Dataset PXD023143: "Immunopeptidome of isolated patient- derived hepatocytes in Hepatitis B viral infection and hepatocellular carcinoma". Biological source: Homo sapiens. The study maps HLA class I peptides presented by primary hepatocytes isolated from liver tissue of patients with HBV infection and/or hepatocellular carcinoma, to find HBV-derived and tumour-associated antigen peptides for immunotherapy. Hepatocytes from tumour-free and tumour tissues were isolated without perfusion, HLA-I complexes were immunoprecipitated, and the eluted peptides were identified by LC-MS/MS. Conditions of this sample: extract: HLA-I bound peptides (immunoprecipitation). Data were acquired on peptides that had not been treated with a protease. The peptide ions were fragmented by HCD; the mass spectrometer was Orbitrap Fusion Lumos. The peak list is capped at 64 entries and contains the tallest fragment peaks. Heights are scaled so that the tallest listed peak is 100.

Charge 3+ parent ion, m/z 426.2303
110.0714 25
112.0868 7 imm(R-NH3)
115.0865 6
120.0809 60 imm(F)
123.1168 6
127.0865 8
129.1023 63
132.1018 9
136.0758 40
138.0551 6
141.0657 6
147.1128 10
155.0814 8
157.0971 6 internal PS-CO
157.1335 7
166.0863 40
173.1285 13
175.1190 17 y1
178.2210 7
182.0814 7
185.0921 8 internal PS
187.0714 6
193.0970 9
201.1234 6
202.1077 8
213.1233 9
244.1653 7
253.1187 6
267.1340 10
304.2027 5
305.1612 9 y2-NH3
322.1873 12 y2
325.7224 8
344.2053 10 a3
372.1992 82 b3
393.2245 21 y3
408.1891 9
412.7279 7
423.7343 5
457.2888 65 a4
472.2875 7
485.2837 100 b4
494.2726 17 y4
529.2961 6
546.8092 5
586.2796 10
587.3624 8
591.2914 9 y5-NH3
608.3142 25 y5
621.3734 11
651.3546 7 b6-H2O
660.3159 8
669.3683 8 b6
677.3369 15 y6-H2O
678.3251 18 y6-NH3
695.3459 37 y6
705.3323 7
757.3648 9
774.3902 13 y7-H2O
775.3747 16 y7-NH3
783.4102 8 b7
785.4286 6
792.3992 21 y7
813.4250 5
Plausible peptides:
1. RTNLPSNTAFR: 99%
Modifications: none
Molecular formula: C54H89N19O17
Calculated mass: 1275.6684 Da
Bond coverage: 8 of 10
Observed mass: 1275.669 Da